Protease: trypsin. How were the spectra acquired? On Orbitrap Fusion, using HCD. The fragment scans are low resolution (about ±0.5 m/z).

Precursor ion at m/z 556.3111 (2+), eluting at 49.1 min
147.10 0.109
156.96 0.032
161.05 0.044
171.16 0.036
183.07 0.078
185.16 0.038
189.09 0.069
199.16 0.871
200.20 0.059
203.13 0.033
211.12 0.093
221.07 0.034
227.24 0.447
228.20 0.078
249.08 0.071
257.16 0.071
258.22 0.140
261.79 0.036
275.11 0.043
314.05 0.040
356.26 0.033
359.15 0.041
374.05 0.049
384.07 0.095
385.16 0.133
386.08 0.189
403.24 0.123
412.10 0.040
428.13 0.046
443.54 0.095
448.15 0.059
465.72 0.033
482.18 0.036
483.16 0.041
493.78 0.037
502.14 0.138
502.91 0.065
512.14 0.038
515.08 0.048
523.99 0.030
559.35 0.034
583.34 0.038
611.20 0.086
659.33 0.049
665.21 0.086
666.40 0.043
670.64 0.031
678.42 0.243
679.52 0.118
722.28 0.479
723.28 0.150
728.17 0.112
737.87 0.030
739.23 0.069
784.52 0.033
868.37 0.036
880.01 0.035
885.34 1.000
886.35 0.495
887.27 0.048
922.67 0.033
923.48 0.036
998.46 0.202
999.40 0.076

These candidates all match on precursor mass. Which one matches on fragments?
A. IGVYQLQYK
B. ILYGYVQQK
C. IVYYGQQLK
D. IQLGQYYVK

Selected: B, ILYGYVQQK. b and y ions that find a matching peak: 4 for A, 10 for B, 3 for C and 3 for D.

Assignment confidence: confident
Labelled peaks:
- y7, 885.34
- a2, 199.16
- y7 13C, 886.35
- y6, 722.28
- b2, 227.24
- y8, 998.46
- y3-NH3, 386.08
- y6 13C, 723.28
- y4, 502.14
- y3-H2O, 385.16
- y3, 403.24
- y1, 147.10
- y7++, 443.54
- y5, 665.21
- y8 13C, 999.40
- y2-H2O, 257.16
- y2, 275.11
- y5 13C, 666.40
- y7-NH3, 868.37